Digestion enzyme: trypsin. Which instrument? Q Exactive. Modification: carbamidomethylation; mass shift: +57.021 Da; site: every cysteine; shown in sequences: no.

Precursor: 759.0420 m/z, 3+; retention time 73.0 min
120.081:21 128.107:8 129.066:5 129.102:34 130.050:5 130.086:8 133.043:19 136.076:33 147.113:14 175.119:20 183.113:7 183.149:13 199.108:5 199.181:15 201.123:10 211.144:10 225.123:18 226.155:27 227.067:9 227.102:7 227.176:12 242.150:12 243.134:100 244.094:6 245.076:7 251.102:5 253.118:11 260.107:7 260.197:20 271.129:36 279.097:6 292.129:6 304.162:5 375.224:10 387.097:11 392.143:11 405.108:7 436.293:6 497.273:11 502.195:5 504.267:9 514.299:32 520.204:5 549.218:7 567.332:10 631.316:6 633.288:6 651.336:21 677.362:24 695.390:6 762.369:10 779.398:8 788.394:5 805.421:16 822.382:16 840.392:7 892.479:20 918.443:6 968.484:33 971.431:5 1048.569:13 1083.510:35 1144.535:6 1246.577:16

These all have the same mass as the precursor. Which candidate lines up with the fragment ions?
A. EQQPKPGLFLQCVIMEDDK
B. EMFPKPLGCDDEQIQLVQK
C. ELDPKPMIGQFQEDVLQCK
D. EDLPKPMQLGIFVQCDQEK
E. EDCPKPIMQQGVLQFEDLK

Result: E, EDCPKPIMQQGVLQFEDLK.

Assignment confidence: firm
Assignments: 129.10 (y1-H2O), 651.34 (y5), 120.08 (immonium F), 260.20 (y2), 892.48 (y7), 133.04 (immonium C(cam)), 822.38 (b7-H2O), 147.11 (y1), 1048.57 (y9), 392.14 (int(FED)), 387.10 (b3-H2O), 567.33 (int(PKPIM)), 375.22 (y3), 762.37 (y6-NH3), 504.27 (y4), 227.07 (b2-H2O), 130.09 (y1-NH3), 779.40 (y6), 840.39 (b7), 405.11 (b3), 245.08 (b2), 436.29 (int(PKPI)), 695.39 (int(PKPIMQ)), 971.43 (b8), 520.20 (int(QFED))